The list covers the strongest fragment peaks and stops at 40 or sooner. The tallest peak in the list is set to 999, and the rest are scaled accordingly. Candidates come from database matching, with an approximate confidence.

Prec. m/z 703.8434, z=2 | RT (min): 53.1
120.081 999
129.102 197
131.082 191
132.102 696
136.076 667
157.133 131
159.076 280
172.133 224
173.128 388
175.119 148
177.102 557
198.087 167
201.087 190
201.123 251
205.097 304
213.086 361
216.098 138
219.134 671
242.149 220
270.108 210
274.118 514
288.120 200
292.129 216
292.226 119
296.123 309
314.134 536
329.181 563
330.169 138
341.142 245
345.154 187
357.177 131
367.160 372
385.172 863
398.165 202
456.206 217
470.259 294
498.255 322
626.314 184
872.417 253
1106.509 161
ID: GFSAEAPDTAIQSL - 0.75
Measured neutral mass: 1405.672 Da
Interpreted peaks: 120.081 -> imm F; 132.102 -> y1; 177.102 -> a2; 201.123 -> y2-18; 205.097 -> b2; 219.134 -> y2; 270.108 -> int(SAE-18); 274.118 -> b3-18; 288.120 -> int(SAE); 292.129 -> b3; 296.123 -> int(PDT-18); 314.134 -> int(PDT); 329.181 -> y3-18; 330.169 -> y3-17; 345.154 -> b4-18; 385.172 -> int(APDT); 498.255 -> int(PDTAI); 626.314 -> int(PDTAIQ)

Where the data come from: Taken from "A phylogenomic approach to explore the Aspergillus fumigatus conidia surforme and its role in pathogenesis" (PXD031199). Sample conditions: material: conidial surface peptides (trypsin shaving); medium: potato dextrose agar. enzyme=trypsin. For these measurements the instrument was Q Exactive HF.